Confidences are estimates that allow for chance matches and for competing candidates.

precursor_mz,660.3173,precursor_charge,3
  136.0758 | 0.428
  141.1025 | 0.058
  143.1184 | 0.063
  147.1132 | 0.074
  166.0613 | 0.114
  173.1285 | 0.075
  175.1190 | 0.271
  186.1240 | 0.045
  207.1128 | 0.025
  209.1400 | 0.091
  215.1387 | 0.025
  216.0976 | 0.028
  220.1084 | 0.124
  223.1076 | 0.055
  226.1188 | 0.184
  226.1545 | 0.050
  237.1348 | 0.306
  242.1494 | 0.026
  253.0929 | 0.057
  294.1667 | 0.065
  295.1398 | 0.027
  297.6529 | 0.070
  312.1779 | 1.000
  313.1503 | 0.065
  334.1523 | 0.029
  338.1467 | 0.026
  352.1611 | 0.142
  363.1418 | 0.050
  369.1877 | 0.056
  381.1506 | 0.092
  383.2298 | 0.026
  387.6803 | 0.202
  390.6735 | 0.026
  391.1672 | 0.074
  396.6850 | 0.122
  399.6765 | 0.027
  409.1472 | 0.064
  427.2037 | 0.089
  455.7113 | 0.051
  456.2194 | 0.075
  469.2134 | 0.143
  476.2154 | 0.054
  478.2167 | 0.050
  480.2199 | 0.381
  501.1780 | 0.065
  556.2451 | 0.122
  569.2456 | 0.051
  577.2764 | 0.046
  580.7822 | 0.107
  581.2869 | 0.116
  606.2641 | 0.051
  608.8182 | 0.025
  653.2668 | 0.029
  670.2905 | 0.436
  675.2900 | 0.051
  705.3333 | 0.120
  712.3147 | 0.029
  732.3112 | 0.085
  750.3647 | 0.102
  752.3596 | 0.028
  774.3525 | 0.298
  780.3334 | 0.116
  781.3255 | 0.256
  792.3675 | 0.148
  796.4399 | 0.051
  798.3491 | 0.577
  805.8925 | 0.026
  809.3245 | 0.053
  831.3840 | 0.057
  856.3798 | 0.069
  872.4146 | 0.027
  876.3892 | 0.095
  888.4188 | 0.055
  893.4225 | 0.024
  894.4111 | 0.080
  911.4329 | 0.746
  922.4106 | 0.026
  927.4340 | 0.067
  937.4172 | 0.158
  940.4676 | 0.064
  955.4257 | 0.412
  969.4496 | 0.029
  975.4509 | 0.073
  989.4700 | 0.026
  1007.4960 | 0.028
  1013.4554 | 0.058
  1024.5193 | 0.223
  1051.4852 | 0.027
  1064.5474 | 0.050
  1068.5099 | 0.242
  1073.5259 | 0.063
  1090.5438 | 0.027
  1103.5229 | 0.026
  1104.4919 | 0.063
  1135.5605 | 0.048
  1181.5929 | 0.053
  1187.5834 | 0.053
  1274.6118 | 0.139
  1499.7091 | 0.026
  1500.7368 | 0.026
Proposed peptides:
- VHDQPQSYILQNEDHR (0.99)
Mods: none | Molecular formula: C84H127N27O29 | Precursor mass error: +0.4 ppm | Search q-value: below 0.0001 | Neutral mass: 1977.930 Da
Ion assignments: 136.0758 imm. Y | 175.1190 y(1) | 209.1400 a(2) | 216.0976 internal QS | 226.1188 internal QP | 237.1348 b(2) | 242.1494 internal LQ | 253.0929 internal HD | 294.1667 y(2)-H2O | 295.1398 internal PQS-H2O | 312.1779 y(2) | 313.1503 internal PQS | 334.1523 b(3)-H2O | 352.1611 b(3) | 381.1506 internal HDQ | 387.6803 b(7)-H2O²⁺ | 390.6735 y(6)-H2O²⁺ | 391.1672 y(6)-NH3²⁺ | 396.6850 b(7)²⁺ | 399.6765 y(6)²⁺ | 427.2037 y(3) | 456.2194 y(7)²⁺ | 469.2134 b(8)-H2O²⁺ | 476.2154 internal PQSY | 478.2167 b(8)²⁺ | 480.2199 b(4) | 556.2451 y(4) | 577.2764 b(5) | 653.2668 y(5)-NH3 | 670.2905 y(5) | 705.3333 b(6) | 750.3647 y(12)²⁺ | 774.3525 b(7)-H2O | 780.3334 y(6)-H2O | 781.3255 y(6)-NH3 | 792.3675 b(7) | 798.3491 y(6) | 893.4225 y(7)-H2O | 894.4111 y(7)-NH3 | 911.4329 y(7) | 927.4340 a(8) | 937.4172 b(8)-H2O | 955.4257 b(8) | 1007.4960 y(8)-NH3 | 1024.5193 y(8) | 1051.4852 b(9)-NH3 | 1068.5099 b(9) | 1181.5929 b(10) | 1187.5834 y(9) | 1274.6118 y(10)

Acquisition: Proteins were proteolysed with trypsin. The instrument was Q Exactive HF, and the fragmentation method was HCD.